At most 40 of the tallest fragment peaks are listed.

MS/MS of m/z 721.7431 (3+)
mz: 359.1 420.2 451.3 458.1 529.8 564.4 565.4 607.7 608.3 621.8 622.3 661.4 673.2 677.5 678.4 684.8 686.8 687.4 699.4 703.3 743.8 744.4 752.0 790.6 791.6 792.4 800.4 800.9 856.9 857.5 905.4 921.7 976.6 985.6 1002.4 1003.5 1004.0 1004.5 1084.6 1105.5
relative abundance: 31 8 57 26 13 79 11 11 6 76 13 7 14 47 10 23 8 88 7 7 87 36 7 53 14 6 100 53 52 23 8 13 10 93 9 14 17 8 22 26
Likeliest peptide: (tmtpro)-DEGWLAEHMLILK(tmtpro)
P(correct): 99%
Calculated mass: 2162.2055 Da
Precursor error: +0.9 ppm
Matched intensity: 65%
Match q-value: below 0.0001
Species: Streptomyces formicae
Annotated peaks: 800.4 b11++; 687.4 b9++; 743.8 b10++; 564.4 y2; 621.8 b8++; 451.3 y1; 790.6 y4; 856.9 b12++; 677.5 y3; 1105.5 b7; 458.1 y9+++; 791.6 y4 isotope; 529.8 y6++; 921.7 y5; 565.4 y2 isotope; 976.6 b6; 678.4 y3 isotope; 420.2 b1; 905.4 b5

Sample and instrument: Origin (species): Streptomyces formicae. The sample: material: whole-cell biomass; medium: SFM agar; time: 5 days growth. Enzyme used for proteolysis: trypsin. The instrument was Orbitrap Eclipse, and the fragmentation method was CID. Fragments were measured at unit resolution, so match them within 0.5 m/z.